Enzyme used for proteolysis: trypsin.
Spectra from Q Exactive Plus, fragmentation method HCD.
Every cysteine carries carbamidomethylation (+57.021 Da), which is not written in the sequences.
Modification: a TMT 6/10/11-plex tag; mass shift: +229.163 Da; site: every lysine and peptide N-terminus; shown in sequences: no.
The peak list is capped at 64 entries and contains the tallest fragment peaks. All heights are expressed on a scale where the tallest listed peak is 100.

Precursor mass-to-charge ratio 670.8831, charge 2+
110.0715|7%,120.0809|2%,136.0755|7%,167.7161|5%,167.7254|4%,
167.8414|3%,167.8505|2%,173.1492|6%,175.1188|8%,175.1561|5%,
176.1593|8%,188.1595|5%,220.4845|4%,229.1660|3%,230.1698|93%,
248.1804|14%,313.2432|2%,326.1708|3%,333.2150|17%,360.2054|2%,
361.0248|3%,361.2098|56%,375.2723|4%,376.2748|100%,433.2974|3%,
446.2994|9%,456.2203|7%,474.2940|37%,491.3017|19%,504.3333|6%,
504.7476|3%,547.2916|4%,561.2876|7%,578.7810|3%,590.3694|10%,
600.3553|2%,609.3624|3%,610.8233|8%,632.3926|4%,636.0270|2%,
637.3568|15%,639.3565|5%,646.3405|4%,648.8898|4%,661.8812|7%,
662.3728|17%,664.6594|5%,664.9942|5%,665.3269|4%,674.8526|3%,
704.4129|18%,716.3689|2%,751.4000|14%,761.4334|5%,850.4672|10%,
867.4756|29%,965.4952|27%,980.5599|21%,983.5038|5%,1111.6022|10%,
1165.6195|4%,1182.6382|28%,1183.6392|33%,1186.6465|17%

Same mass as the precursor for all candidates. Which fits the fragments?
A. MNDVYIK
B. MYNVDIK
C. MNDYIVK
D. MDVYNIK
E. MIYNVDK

E
Matched b and y ions stand at 4 for A, 4 for B, 4 for C, 4 for D and 12 for E.

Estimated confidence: good
Peak assignments: y1 at 376.2748, y2 at 491.3017, y3 at 590.3694, y4 at 704.4129, y5 at 867.4756, y6 at 980.5599, b1 at 361.2098, b2 at 474.2940, b3 at 637.3568, b4 at 751.4000, b5 at 850.4672, b6 at 965.4952, a1 at 333.2150, a2 at 446.2994, a3 at 609.3624, p-H2O++ at 661.8812, p-NH3++ at 662.3728, imm(Y) at 136.0755, intact tag at 230.1698